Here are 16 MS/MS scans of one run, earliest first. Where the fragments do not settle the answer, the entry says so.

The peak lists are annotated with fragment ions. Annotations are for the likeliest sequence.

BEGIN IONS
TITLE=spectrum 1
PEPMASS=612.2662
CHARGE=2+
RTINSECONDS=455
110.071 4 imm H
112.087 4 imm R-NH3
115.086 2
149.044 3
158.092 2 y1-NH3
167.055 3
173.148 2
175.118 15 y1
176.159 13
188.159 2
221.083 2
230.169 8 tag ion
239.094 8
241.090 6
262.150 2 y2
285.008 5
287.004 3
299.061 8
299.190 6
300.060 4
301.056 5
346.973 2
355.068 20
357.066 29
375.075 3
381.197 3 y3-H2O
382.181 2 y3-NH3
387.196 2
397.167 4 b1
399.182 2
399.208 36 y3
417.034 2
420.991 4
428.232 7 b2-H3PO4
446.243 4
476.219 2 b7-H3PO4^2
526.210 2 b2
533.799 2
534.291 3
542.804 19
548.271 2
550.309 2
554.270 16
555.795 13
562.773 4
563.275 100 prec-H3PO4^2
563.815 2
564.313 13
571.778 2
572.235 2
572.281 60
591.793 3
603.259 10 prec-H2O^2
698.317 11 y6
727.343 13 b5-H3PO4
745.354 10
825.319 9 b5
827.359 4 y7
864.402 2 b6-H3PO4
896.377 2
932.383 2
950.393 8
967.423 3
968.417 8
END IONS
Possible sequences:
1) (+229.16)-S(+79.97)EPSDHSR | almost certain
Elemental formula: C43[13C]4H76N14[15N]O21P | Species: Danio rerio

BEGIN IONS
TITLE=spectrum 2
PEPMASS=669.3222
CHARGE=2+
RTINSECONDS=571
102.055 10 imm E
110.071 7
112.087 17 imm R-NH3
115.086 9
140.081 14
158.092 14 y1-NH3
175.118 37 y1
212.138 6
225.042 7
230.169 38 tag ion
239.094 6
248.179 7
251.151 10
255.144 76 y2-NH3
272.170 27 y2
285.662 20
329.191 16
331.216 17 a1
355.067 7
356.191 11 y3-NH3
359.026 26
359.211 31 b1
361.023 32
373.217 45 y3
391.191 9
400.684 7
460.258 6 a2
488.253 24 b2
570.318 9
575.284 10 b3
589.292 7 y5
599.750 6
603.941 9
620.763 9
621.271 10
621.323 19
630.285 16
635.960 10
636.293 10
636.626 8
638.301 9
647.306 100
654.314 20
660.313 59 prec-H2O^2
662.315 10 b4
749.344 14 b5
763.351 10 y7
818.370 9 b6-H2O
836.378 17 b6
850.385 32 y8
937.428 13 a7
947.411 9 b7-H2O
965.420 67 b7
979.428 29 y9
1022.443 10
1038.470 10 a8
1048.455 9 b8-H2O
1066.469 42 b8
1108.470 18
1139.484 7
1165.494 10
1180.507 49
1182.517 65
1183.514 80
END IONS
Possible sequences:
1) (+229.16)-EESSSSETPR | almost certain
Elemental formula: C50[13C]4H89N14[15N]O24 | Species: Danio rerio

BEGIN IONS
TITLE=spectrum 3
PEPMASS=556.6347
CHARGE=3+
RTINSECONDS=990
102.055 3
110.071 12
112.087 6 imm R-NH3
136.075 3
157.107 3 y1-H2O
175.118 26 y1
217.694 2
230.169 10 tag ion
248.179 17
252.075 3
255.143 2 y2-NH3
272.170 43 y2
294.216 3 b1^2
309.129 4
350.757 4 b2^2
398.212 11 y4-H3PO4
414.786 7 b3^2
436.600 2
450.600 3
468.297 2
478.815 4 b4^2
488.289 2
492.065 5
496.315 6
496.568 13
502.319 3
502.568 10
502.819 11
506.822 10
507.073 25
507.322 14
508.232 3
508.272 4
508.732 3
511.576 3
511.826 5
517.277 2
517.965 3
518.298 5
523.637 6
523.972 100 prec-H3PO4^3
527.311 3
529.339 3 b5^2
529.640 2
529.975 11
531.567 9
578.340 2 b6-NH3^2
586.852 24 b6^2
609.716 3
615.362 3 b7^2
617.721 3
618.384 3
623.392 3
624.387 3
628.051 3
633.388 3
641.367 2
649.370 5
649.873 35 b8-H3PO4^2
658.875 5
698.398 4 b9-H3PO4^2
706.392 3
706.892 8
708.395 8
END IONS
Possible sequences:
1) (+229.16)-K(+229.16)LQQTDGS(+79.97)PR | almost certain
Elemental formula: C62[13C]8H121N18[15N]2O24P | Species: Danio rerio

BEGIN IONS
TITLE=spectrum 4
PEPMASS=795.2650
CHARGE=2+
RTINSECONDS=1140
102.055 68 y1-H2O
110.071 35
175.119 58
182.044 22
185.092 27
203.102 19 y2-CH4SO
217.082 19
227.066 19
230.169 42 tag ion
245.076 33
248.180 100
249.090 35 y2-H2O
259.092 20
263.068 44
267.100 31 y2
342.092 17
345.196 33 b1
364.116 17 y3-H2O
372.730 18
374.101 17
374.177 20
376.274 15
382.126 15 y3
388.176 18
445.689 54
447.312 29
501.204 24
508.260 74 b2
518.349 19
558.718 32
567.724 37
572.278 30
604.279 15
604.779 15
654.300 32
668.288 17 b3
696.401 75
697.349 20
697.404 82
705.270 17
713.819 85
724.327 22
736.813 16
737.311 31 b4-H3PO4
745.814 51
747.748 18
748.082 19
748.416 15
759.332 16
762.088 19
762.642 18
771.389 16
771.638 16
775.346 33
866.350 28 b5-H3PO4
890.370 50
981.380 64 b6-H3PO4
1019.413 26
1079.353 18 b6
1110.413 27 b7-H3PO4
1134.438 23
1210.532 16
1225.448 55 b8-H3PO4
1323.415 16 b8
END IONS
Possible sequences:
1) (+229.16)-DYC(+57.02)S(+79.97)EDEDM(+15.99)T | almost certain
Elemental formula: C56[13C]4H90N12[15N]O31PS2 | Species: Danio rerio

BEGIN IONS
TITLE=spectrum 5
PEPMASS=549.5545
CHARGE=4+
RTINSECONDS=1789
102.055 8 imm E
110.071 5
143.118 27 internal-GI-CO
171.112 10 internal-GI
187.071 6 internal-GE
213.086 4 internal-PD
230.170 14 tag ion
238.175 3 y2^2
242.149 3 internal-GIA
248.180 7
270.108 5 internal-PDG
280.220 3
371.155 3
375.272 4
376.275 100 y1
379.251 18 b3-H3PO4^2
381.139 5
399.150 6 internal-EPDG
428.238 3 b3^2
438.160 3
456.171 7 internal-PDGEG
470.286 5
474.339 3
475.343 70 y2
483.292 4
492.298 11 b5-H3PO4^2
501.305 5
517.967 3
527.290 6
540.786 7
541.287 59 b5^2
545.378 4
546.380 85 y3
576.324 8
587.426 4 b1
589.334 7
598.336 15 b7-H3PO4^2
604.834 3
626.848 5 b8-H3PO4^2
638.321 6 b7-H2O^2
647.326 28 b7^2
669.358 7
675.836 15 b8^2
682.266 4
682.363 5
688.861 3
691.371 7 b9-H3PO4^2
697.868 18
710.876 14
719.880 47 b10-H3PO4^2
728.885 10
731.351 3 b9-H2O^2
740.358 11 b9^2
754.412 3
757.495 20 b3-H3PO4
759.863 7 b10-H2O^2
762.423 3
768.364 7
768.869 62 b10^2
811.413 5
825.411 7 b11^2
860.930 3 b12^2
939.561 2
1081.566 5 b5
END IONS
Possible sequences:
1) (+229.16)-K(+229.16)TS(+79.97)PEPDGEGIAVK(+229.16) | highly likely
2) (+229.16)-K(+229.16)T(+79.97)SPEPDGEGIAVK(+229.16) | less likely
Elemental formula: C85[13C]12H163N19[15N]3O32P | Species: Danio rerio

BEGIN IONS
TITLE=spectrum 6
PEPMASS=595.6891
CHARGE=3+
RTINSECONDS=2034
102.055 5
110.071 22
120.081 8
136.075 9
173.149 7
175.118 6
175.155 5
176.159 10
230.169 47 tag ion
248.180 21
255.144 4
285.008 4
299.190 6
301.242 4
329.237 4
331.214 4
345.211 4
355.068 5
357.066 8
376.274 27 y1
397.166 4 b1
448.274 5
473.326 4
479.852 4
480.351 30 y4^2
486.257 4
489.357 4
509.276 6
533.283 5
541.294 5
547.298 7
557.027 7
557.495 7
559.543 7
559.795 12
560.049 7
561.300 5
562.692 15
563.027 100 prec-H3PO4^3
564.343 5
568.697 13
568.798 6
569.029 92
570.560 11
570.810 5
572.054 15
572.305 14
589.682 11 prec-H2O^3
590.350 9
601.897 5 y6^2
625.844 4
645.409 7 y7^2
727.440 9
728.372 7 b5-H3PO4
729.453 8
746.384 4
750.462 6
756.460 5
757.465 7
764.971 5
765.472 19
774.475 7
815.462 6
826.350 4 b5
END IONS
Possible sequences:
1) (+229.16)-S(+79.97)VSQDLIK(+229.16)K(+229.16) | highly likely
Elemental formula: C68[13C]12H141N15[15N]3O24P | Species: Danio rerio

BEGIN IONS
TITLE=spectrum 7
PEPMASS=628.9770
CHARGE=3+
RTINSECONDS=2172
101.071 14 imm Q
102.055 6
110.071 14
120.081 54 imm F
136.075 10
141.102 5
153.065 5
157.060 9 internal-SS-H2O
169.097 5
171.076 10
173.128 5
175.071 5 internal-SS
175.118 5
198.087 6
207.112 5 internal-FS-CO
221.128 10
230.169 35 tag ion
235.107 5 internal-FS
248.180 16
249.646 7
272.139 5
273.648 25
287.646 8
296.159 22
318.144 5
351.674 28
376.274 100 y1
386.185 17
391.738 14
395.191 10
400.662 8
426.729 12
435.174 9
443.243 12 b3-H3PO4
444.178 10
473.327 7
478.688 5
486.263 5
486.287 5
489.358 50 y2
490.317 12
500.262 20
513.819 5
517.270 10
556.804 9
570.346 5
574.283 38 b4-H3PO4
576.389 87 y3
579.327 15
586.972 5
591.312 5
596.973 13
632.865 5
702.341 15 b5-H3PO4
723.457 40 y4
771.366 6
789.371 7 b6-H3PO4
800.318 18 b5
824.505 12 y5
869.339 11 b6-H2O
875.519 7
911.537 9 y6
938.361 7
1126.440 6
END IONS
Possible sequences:
1) (+229.16)-SGS(+79.97)MQSSSTFSLK(+229.16) | more likely than not
2) (+229.16)-S(+79.97)GSMQSSSTFSLK(+229.16) | less likely
Species: Danio rerio

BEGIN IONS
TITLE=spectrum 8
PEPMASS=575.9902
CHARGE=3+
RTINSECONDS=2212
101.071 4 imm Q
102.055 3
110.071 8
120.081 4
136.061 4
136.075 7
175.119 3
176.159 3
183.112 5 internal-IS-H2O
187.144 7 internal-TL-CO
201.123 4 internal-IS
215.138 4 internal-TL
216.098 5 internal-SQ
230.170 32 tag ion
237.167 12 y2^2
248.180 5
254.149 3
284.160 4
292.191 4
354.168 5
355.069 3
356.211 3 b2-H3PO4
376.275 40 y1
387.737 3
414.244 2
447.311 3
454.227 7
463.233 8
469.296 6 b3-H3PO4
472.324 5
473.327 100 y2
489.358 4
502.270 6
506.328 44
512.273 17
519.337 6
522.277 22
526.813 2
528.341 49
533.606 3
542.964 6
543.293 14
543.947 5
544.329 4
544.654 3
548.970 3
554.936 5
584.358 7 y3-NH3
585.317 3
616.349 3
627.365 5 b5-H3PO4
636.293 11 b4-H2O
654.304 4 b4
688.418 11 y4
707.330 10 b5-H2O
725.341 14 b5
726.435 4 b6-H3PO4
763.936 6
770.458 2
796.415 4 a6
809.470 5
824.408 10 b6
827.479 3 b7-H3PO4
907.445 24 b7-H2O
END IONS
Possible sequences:
1) (+229.16)-GS(+79.97)ISAVTLSQPK(+229.16) | almost certain
Elemental formula: C67[13C]8H131N16[15N]2O25P | Species: Danio rerio

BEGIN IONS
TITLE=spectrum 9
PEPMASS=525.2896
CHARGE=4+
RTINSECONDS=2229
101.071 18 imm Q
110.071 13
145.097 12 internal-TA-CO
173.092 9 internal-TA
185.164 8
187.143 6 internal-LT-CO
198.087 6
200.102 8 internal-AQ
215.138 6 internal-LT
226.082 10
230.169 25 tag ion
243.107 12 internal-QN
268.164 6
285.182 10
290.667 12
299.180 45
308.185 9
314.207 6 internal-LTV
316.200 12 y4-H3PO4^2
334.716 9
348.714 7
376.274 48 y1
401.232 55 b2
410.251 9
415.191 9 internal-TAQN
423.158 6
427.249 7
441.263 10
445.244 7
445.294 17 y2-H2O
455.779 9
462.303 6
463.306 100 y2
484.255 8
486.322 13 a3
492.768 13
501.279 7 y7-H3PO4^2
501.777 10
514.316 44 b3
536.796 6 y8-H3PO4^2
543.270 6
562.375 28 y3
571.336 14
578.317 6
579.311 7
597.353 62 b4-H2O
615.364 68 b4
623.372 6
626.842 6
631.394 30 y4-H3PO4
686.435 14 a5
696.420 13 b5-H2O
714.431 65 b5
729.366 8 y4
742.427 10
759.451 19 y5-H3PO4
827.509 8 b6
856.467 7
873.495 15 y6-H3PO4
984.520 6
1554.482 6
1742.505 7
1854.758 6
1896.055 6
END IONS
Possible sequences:
1) (+229.16)-GNLTVLTAQNQS(+79.97)VSK(+229.16) | almost certain
Elemental formula: C81[13C]8H155N22[15N]2O31P

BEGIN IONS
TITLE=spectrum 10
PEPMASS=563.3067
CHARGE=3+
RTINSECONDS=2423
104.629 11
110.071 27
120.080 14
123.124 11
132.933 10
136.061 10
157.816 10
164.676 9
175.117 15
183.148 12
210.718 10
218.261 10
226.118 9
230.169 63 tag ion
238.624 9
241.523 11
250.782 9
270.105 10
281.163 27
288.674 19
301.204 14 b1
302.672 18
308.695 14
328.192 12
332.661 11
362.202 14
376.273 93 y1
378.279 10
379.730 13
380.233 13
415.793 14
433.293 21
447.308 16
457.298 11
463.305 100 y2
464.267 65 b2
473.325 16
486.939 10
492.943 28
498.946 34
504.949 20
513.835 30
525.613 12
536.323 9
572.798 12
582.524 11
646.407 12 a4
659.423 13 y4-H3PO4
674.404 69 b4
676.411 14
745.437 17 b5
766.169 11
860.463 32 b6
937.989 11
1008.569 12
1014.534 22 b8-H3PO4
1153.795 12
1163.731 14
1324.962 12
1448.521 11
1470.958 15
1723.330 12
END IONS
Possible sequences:
1) (+229.16)-AYPLADAT(+79.97)LSK(+229.16) | almost certain
Elemental formula: C68[13C]8H125N14[15N]2O24P

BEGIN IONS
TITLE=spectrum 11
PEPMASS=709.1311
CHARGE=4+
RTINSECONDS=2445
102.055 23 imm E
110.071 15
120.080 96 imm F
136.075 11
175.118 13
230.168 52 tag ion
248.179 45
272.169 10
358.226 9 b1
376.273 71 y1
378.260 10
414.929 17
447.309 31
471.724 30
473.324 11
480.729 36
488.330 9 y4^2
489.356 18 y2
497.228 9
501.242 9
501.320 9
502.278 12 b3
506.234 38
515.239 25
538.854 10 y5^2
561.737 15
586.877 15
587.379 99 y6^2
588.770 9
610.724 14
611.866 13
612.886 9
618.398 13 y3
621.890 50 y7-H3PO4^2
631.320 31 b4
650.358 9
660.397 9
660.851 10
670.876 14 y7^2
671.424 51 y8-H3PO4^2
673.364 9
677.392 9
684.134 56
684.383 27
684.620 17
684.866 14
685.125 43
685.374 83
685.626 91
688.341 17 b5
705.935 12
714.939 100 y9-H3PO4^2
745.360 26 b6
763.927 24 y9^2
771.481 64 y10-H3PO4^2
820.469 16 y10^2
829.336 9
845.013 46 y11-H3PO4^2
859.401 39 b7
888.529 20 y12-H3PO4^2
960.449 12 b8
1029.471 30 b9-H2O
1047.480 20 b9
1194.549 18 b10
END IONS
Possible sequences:
1) (+229.16)-QGSEGGNTSFLSVS(+79.97)PTK(+229.16)EIK(+229.16) | almost certain
Elemental formula: C112[13C]12H205N27[15N]3O42P | Species: Danio rerio

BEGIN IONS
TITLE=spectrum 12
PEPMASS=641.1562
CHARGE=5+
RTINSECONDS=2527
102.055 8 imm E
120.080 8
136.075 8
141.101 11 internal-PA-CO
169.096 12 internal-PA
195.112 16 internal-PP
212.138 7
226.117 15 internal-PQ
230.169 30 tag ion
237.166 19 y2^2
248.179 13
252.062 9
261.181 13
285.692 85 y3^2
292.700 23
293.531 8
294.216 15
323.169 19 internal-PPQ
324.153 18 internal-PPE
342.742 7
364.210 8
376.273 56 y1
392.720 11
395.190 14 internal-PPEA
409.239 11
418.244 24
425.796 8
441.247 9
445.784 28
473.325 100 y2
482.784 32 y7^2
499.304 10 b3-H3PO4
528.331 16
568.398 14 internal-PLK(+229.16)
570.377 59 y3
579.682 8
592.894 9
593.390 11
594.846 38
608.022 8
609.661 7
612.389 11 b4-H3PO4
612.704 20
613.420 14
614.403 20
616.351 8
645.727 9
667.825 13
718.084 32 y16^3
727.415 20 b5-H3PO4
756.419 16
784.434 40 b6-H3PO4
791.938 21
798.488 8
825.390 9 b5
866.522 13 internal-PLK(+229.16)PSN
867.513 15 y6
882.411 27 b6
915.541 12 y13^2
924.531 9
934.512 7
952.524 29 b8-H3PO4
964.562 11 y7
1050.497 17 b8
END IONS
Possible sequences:
1) (+229.16)-SLS(+79.97)LDGPAPPQPLK(+229.16)PSNPPEAPPK(+229.16) | about even
2) (+229.16)-S(+79.97)LSLDGPAPPQPLK(+229.16)PSNPPEAPPK(+229.16) | less likely
Species: Danio rerio

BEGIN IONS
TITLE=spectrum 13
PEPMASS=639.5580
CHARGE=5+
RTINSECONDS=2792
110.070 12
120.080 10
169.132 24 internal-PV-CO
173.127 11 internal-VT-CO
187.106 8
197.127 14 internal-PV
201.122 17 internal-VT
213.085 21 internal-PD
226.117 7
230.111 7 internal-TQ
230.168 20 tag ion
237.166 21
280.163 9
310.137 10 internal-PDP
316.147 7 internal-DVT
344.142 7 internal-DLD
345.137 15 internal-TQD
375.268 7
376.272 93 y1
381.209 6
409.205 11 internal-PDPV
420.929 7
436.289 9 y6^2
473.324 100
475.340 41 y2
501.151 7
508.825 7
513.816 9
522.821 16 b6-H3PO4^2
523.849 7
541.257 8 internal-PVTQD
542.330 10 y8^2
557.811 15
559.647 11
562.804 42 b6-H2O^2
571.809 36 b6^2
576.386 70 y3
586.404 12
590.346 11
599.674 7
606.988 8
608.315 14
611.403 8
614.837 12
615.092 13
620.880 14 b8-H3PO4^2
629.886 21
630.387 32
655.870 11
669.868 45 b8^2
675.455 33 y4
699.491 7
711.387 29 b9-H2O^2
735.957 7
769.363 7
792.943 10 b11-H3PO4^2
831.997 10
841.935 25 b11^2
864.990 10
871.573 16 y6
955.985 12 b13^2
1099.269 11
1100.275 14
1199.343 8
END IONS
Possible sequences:
1) (+229.16)-K(+229.16)TSSS(+79.97)LPVTQDLDVTPDPVVTVK(+229.16) | less likely
2) (+229.16)-K(+229.16)TSS(+79.97)SLPVTQDLDVTPDPVVTVK(+229.16) | less likely
3) (+229.16)-K(+229.16)TS(+79.97)SSLPVTQDLDVTPDPVVTVK(+229.16) | less likely
4) (+229.16)-K(+229.16)T(+79.97)SSSLPVTQDLDVTPDPVVTVK(+229.16) | less likely
Species: Danio rerio

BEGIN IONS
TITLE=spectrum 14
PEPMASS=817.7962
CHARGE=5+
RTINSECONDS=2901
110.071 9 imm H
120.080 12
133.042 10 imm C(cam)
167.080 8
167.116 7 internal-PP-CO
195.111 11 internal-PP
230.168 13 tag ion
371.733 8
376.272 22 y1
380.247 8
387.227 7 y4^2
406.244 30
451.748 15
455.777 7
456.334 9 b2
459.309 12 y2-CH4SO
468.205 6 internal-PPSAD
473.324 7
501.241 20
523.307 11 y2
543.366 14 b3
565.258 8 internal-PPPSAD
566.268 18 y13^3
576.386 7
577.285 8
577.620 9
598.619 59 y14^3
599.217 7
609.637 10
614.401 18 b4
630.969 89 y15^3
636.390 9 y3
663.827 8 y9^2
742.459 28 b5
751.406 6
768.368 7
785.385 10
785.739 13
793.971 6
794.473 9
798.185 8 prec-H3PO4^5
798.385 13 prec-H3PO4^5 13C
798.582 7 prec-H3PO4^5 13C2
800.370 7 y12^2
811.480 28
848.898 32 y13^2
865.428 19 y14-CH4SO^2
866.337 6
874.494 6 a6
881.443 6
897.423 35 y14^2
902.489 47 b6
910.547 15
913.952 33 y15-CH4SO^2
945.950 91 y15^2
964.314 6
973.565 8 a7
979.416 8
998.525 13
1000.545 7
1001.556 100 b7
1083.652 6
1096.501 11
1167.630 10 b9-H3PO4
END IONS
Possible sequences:
1) (+229.16)-LLSAQC(+57.02)VPS(+79.97)PPAS(+79.97)PTSLVPPPSADYTDSSHIM(+15.99)K(+229.16) | more likely than not
2) (+229.16)-LLSAQC(+57.02)VPS(+79.97)PPASPTS(+79.97)LVPPPSADYTDSSHIM(+15.99)K(+229.16) | less likely
3) (+229.16)-LLSAQC(+57.02)VPS(+79.97)PPASPT(+79.97)SLVPPPSADYTDSSHIM(+15.99)K(+229.16) | less likely
4) (+229.16)-LLSAQC(+57.02)VPSPPAS(+79.97)PTS(+79.97)LVPPPSADYTDSSHIM(+15.99)K(+229.16) | less likely
Species: Danio rerio

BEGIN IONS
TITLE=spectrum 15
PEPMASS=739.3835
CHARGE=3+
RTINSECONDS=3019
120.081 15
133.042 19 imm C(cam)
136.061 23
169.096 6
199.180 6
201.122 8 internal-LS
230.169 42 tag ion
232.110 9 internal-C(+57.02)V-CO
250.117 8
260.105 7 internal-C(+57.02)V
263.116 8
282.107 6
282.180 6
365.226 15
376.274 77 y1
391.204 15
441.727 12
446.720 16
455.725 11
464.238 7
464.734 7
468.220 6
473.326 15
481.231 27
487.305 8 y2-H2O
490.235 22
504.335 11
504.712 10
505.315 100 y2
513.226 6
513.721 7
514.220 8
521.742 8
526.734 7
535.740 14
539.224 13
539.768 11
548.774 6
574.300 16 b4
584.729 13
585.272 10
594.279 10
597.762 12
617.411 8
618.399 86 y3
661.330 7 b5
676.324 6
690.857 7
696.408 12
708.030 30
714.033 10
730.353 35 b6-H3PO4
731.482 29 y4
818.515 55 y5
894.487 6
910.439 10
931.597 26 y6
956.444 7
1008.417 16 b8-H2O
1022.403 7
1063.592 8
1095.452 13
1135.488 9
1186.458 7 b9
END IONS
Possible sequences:
1) (+229.16)-AEGSSS(+79.97)PTC(+57.02)VLSLIEK(+229.16) | highly likely
Elemental formula: C86[13C]8H161N20[15N]2O34PS | Species: Danio rerio

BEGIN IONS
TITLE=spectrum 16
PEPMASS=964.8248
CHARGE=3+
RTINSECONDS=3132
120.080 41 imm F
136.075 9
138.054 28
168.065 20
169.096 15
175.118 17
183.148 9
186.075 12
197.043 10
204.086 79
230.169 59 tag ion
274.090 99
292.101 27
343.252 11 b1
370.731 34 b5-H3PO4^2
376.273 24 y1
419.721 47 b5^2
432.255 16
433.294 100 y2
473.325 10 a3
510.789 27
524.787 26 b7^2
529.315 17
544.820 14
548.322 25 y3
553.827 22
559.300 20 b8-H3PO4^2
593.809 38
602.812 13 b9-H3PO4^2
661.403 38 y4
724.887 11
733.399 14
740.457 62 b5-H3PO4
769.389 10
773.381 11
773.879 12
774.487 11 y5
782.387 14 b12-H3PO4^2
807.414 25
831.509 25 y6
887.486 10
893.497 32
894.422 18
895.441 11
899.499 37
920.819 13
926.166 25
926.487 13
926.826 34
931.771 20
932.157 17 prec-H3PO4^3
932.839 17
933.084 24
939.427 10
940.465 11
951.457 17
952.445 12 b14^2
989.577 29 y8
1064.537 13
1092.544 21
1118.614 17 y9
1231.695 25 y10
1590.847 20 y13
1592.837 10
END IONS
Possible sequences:
1) (+229.16)-LSART(+79.97)PLS(+79.97)SPFDLEGTGLLDGK(+229.16) | more likely than not
2) (+229.16)-LSART(+79.97)PLSS(+79.97)PFDLEGTGLLDGK(+229.16) | less likely
3) (+229.16)-LS(+79.97)ARTPLS(+79.97)SPFDLEGTGLLDGK(+229.16) | less likely
Species: Danio rerio

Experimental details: The sample was taken from Danio rerio. The study asks how loss of the fatty acid elongase elovl6 rewires lipid and glucose metabolism in zebrafish liver. Livers of wild-type and elovl6 knockout fish (three fish pooled per sample, three samples per genotype) were analysed by transcriptomics, TMT proteomics and TMT phosphoproteomics. These runs are high-pH fractions of one TMT-labelled, phosphopeptide-enriched pool holding both genotypes. Liver lysis in 8 M urea, trypsin digestion, TMT labelling and pooling, high-pH reverse-phase fractionation into 6 fractions, IMAC phosphopeptide enrichment; nanoLC (EASY-nLC 1000) Q Exactive Plus DDA, HCD. Recorded for this sample: material: liver; extract: IMAC phosphopeptide enrichment; tmt mix: wild type and elovl6 knockout livers. Protein digestion was performed with trypsin. Instrument: Q Exactive Plus; fragmentation: HCD.